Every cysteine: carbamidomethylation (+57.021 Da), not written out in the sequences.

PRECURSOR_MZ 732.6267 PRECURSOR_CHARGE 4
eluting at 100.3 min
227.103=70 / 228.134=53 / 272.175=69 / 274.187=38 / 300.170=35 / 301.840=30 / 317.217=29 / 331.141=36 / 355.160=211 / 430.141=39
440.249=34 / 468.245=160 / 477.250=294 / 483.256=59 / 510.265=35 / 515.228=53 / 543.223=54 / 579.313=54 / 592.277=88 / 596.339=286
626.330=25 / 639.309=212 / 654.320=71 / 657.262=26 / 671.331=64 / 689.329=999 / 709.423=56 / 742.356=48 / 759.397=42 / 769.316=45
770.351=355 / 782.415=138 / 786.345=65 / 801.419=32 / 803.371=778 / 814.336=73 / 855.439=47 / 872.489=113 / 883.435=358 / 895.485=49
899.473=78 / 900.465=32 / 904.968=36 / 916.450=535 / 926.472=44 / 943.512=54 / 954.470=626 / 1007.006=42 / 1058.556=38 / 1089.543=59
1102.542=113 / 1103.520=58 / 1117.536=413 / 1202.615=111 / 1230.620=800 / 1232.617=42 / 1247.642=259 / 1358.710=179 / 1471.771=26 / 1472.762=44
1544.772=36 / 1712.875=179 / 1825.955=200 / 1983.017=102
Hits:
* [Gln->pyro-Glu]-QRIEEMLAYLKPEQLWINPDCGLK | very strong
PTMs: cyclisation to pyroglutamate on the N-terminus; Chemical formula: C132H207N33O38S2; Precursor mass error: +1.9 ppm; Bonds covered: 16 of 23; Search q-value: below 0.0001; Observed mass: 2926.478 Da; Stretches of unproven order: Q1-E4, P12-Q14, G22-K24
Matched peaks: 227.103 PE internal; 228.134 IN internal; 272.175 LW-28 internal; 300.170 LW internal; 317.217 y3; 331.141 CGL internal; 355.160 PEQ internal; 430.141 PDCG internal; 468.245 PEQL internal; 477.250 y4; 483.256 KPEQ internal; 510.265 b4; 543.223 PDCGL internal; 592.277 y5; 639.309 b5; 689.329 y6; 742.356 a6; 770.351 b6; 786.345 y7-17; 803.371 y7; 855.439 a7; 883.435 b7; 904.968 b15-17^2; 916.450 y8; 926.472 a8; 954.470 b8; 1089.543 a9; 1102.542 y9; 1117.536 b9; 1230.620 b10; 1358.710 b11; 1712.875 b14; 1825.955 b15

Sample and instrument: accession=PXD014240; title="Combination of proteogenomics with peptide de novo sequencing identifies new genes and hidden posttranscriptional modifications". This one is from Sordaria macrospora. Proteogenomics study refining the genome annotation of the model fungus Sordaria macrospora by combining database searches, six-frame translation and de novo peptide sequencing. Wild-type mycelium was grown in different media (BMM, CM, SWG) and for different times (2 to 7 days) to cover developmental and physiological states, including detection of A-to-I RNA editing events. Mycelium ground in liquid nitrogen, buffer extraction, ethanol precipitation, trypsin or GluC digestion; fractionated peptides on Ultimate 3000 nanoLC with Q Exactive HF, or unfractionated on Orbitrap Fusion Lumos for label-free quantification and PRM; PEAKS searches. The sample: strain: R19027 (wild type); genotype: wild type; genome: PRJNA391581; material: mycelium; time: 7 days; medium: BMM liquid medium; method: trypsin digestion, pH 8. Proteolytic enzyme: trypsin.